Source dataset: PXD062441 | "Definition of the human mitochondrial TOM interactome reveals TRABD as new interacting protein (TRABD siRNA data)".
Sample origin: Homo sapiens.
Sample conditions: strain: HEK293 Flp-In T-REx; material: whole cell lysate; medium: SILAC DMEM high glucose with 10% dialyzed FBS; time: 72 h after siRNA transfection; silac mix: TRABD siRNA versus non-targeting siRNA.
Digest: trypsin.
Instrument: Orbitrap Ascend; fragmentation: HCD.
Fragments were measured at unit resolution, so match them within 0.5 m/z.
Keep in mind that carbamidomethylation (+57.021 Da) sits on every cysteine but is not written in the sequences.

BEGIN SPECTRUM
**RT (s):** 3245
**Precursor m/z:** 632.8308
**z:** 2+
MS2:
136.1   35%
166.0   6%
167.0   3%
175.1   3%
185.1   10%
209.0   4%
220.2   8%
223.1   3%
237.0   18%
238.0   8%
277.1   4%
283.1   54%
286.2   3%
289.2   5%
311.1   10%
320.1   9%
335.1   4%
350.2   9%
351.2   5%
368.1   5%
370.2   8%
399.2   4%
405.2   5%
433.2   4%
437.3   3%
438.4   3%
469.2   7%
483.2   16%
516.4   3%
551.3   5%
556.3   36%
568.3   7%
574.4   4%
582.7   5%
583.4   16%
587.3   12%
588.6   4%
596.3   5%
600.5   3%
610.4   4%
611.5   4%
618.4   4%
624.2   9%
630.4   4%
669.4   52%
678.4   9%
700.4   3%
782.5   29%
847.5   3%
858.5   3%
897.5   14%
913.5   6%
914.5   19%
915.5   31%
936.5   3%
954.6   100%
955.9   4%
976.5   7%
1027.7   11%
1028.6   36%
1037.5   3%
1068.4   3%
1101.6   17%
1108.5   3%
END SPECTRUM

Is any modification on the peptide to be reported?
Yes. On the peptide: a heavy SILAC label on R11.

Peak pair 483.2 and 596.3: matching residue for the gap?
The gap is 113.1, which matches leucine or isoleucine (L/I), residue mass 113.1.

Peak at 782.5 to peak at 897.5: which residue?
The spacing of 115.0 matches aspartate (D), whose residue mass is 115.0.

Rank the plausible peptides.
YFGDIISVGQR[Label:13C(6)15N(4)] [99%]

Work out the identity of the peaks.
{"y1": 185.1, "a2": 283.1, "b2": 311.1, "b3-H2O": 350.2, "b3": 368.1, "y3": 370.2, "y4": 469.2, "b4": 483.2, "y10++": 551.3, "y5": 556.3, "a5": 568.3, "b5": 596.3, "y6": 669.4, "y7": 782.5, "y8": 897.5, "y9-H2O": 936.5, "y9": 954.6, "y10": 1101.6}

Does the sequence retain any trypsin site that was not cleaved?
No, none.